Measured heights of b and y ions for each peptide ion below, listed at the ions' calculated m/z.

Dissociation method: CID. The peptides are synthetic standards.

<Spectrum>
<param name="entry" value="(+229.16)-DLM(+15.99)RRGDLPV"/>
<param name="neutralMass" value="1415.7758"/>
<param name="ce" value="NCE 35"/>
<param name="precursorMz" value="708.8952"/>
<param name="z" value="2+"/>
<x>345.197 459.263 536.800 545.287 601.829 650.356 656.373</x>
<y>7 7 53 100 13 7 7</y>
<assignment>"b1" "b5^2+" "y9^2+" "b7^2+" "b8^2+" "b9^2+" "y6"</assignment>
</Spectrum>

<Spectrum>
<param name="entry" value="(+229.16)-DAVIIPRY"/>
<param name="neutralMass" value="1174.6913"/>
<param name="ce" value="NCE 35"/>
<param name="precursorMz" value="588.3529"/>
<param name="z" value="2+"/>
<x>331.205 345.197 416.234 435.235 497.816 515.303 548.319 628.387 661.403 741.471 760.472 831.509 838.524</x>
<y>1 42 22 20 78 46 14 74 31 100 23 59 3</y>
<assignment>"y5^2+" "b1" "b2" "y3" "b7^2+" "b3" "y4" "b4" "y5" "b5" "y6" "y7" "b6"</assignment>
</Spectrum>

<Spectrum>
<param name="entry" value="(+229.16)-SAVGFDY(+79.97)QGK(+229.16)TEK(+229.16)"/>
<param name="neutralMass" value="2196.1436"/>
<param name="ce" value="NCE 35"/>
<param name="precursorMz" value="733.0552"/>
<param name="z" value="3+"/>
<x>303.687 317.202 376.276 388.239 482.316 487.308 505.318 510.826 544.329 574.856 606.366 691.398 696.370 753.884 796.400 806.425 827.418 846.924 855.929 905.463 911.445 940.982 963.624 1020.645 1049.454 1148.704 1177.513 1234.534 1391.734</x>
<y>1 14 69 28 13 49 23 26 14 22 31 62 100 10 33 92 19 12 99 34 35 12 27 83 4 4 8 6 1</y>
<assignment>"y3^2+" "b1" "y1" "b2" "y4^2+" "b3" "y2" "y5^2+" "b4" "y6^2+" "y3" "b5" "y7^2+" "y8^2+" "b10^2+" "b6" "y9^2+" "b11^2+" "y10^2+" "y11^2+" "b12^2+" "y12^2+" "y4" "y5" "b7" "y6" "b8" "b9" "y7"</assignment>
</Spectrum>

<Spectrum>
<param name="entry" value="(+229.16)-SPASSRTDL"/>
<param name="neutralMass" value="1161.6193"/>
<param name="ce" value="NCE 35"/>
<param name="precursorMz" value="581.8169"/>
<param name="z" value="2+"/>
<x>317.202 408.232 414.255 423.719 458.756 485.292 504.278 516.270 572.324 659.356 678.342 846.432</x>
<y>14 7 1 2 5 5 5 100 29 3 1 23</y>
<assignment>"b1" "b6^2+" "b2" "y8^2+" "b7^2+" "b3" "y4" "b8^2+" "b4" "b5" "y6" "y8"</assignment>
</Spectrum>

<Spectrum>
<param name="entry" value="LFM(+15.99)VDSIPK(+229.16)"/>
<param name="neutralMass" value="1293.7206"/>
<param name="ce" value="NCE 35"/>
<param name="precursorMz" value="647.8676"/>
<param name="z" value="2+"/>
<x>376.276 408.195 473.328 507.264 517.791 586.413 591.326 622.291 673.445 709.323 788.472 822.407 887.540 919.459</x>
<y>7 4 100 3 4 6 3 6 6 5 8 36 4 2</y>
<assignment>"y1" "b3" "y2" "b4" "y7^2+" "y3" "y8^2+" "b5" "y4" "b6" "y5" "b7" "y6" "b8"</assignment>
</Spectrum>